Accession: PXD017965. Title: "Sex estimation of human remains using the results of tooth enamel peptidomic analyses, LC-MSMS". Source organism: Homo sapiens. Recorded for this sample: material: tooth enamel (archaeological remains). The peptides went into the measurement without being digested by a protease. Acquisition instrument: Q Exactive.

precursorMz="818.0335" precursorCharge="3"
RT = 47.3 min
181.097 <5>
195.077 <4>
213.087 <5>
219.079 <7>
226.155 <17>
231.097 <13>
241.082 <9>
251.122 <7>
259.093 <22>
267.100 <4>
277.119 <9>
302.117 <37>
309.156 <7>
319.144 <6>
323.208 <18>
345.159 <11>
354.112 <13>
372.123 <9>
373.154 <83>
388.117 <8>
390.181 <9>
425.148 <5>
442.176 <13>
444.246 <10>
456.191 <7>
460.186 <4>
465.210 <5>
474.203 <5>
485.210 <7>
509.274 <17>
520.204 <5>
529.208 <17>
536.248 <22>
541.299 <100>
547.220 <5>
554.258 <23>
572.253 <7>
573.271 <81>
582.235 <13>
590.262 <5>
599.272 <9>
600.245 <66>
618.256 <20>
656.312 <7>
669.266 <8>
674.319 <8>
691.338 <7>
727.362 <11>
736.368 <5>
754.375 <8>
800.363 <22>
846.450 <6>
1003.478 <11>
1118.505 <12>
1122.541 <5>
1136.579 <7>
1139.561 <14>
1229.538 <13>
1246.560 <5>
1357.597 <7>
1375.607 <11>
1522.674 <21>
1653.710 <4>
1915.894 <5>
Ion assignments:
444.246 y4
541.299 y5 +P
1139.561 y10
1915.894 y16
259.093 b2 +EE
1122.541 y10-NH3
241.082 b2-H2O
372.123 b3-H2O
231.097 a2
323.208 int(PPK)
520.204 int(FEQD)
599.272 int(PKEED)
Rank 1: EEMFEQDFEKPKEEDPPKAE
Match confidence: strong, 90%
Next best: n/a
Precursor mass error: -0.0 ppm; Bond coverage: 5 of 19; Source protein: Enamelin (ENAM, Q9NRM1); Position in protein: 217-236; Organism: Homo sapiens; Residues whose order the peaks leave open: M3-F4, E5-K10, P11-D15, P17-E20